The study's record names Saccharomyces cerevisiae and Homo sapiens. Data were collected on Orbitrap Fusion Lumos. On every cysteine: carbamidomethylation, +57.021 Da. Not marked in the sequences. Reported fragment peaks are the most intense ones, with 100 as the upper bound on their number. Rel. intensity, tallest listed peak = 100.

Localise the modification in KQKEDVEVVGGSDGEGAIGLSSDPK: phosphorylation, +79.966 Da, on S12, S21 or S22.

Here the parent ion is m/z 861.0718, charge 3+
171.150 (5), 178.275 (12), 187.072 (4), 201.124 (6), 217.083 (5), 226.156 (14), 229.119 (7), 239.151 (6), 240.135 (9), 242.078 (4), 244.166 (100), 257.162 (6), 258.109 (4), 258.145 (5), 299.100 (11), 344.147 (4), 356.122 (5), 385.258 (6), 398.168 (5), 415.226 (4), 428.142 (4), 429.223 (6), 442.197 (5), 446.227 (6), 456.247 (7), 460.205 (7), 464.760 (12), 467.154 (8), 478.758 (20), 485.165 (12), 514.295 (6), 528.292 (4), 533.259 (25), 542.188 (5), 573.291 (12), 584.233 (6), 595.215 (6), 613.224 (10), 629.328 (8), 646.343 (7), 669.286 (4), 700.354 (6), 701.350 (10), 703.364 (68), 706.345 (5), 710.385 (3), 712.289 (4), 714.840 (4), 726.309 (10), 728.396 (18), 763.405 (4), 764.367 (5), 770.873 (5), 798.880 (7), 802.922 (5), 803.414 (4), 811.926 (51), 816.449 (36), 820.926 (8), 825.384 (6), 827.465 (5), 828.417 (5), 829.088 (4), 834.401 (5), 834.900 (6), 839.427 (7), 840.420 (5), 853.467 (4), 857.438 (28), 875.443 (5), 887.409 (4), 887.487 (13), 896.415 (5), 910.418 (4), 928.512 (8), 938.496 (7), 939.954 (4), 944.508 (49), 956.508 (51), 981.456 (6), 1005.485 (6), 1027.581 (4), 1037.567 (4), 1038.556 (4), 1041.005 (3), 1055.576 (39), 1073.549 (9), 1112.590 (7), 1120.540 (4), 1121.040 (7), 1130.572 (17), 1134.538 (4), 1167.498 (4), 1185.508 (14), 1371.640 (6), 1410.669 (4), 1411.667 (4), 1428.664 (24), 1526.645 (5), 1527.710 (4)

A modification at S12 accounts for y7+ at 703.364, y8+ at 816.449 and y10+ at 944.508, whereas one at S21 does not. Looking at y7+ at 703.364, y8+ at 816.449 and y10+ at 944.508, the match is with S12, not with S22. Modification site S12, peptide KQKEDVEVVGGS[Phospho]DGEGAIGLSSDPK.

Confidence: firm, 99%
Peaks accounted for: 187.072 [internal-GE], 201.124 [internal-LS], 226.156 [y2-H2O+], 229.119 [internal-VE], 239.151 [b2-H2O+], 240.135 [b2-NH3+], 244.166 [y2+], 257.162 [b2+], 258.109 [internal-EGA], 258.145 [internal-KE], 344.147 [internal-EDV], 385.258 [b3+], 429.223 [b7++], 446.227 [y4+], 478.758 [b8++], 514.295 [b4+], 528.292 [b9++], 533.259 [y5+], 629.328 [b5+], 646.343 [y6+], 703.364 [y7+], 710.385 [b6-H2O+], 714.840 [y16-H3PO4++], 728.396 [b6+], 764.367 [y17-H3PO4++], 798.880 [b16-H3PO4++], 816.449 [y8+], 828.417 [precursor-H3PO4+++], 834.401 [b17-H3PO4++], 834.900 [b17-H3PO4++ 13C], 839.427 [b7-H2O+], 840.420 [b7-NH3+], 857.438 [b7+], 887.487 [y9+], 928.512 [a8+], 938.496 [b8-H2O+], 944.508 [y10+], 956.508 [b8+], 1027.581 [a9+], 1037.567 [b9-H2O+], 1038.556 [b9-NH3+], 1055.576 [b9+], 1073.549 [y11+], 1112.590 [b10+], 1120.540 [b23-H3PO4++], 1121.040 [b23-H3PO4++ 13C], 1130.572 [y12+], 1371.640 [y15-H3PO4+], 1428.664 [y16-H3PO4+], 1526.645 [y16+]